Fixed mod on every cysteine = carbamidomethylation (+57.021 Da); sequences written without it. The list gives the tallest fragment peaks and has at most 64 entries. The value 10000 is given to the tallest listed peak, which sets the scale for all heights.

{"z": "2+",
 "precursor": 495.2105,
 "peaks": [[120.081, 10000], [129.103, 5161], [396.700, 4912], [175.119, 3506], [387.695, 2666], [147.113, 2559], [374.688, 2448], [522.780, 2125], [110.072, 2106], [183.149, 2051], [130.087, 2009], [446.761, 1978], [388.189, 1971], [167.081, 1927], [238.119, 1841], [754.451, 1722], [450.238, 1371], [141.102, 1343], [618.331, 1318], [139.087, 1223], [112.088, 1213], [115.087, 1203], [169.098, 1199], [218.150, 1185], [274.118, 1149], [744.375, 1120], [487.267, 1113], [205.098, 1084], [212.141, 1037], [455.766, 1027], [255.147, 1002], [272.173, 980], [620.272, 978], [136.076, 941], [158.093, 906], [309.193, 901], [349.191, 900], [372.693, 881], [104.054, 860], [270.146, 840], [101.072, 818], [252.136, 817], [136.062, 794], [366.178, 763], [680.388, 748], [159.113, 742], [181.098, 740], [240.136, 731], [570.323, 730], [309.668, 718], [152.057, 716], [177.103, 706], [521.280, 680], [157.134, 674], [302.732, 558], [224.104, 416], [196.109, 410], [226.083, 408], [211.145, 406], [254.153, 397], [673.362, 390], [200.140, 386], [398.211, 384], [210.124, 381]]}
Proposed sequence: FGS(+79.97)PATMAK (confidence 99%)
Elemental formula: C40H65N10O15PS | Intensity explained: 38% | Bonds covered: 7 of 8 | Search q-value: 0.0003 | Protein: PHD-type domain-containing protein (NCU03178, Q7SEV4) | Residues: 89-97 | Protein's organism: Neurospora crassa | Stretches of unproven order: F1-G2
Assigned peaks:
y1 147.113
y2 218.150
y3 349.191
y4 450.238
y5 521.280
y6 618.331
y6²⁺ 309.668
b2 205.098
y1-H2O 129.103
y1-NH3 130.087
y2-H2O 200.140
y5-H2O²⁺ 252.136
y8-H3PO4 744.375
y8-H3PO4²⁺ 372.693
b3-H3PO4 274.118
a2 177.103
int. PAT 270.146
imm. M 104.054
imm. F 120.081

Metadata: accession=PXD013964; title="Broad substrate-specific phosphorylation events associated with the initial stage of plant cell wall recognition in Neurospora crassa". Taxon: Neurospora crassa. Sample conditions: strain: FGSC 2489; genotype: wild type; medium: Vogel's salts, pre-grown on 2% sucrose; treatment: cellobiose; dose: 0.5%; time: 2 minute; extract: IMAC phosphopeptide enrichment. The protease used was trypsin. The peptides were measured on Q Exactive.